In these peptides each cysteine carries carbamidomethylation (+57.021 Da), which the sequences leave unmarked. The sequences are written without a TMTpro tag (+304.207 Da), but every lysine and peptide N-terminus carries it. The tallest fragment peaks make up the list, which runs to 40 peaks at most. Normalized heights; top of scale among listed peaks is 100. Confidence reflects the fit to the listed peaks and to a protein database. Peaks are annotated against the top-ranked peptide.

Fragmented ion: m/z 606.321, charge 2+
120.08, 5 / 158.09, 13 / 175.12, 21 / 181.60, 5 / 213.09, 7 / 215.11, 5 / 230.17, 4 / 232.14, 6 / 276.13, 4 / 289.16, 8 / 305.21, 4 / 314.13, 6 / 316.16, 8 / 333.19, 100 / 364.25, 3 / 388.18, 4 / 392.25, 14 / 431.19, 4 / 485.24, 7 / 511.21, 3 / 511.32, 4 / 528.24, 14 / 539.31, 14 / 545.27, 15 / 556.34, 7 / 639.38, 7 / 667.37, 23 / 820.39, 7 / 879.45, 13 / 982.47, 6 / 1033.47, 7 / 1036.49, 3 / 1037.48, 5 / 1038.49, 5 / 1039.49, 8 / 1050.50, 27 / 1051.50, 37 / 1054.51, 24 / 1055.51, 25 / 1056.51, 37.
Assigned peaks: 120.08 = imm F; 158.09 = y1-NH3+; 175.12 = y1+; 213.09 = internal-PD; 215.11 = y2-NH3+; 232.14 = y2+; 276.13 = internal-FQ; 305.21 = whole tag; 314.13 = internal-PDT; 316.16 = y3-NH3+; 333.19 = y3+; 364.25 = a1+; 392.25 = b1+; 431.19 = y4-NH3+; 511.32 = a2+; 528.24 = y5-NH3+; 539.31 = b2+; 545.27 = y5+; 639.38 = a3+; 667.37 = b3+; 820.39 = y7+; 879.45 = b5+
Leading candidate: SFQPDTGR
Probability correct: 0.99
Mods: only the fixed ones
Molecular formula: C46[13C]7H83N13[15N]2O17
Calculated mass: 1210.6267 Da
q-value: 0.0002
Order taken from the database: P4-D5

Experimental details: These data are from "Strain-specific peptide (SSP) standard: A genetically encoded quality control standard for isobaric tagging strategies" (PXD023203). The sample is from Mus musculus. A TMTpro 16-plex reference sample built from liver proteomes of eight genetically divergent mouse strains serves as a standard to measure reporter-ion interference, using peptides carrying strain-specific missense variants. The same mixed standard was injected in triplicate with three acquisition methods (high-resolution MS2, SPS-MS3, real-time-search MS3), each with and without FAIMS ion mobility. Conditions of this sample: material: liver; mixed channels: liver from 8 mouse strains (129S1/SvImJ, A/J, C57BL/6J, CAST/EiJ, NOD/ShiLtJ, NZO/HlLtJ, PWK/PhJ, WSB/EiJ). The sample was digested using trypsin. For these measurements the instrument was Orbitrap Eclipse and fragmentation was done by HCD.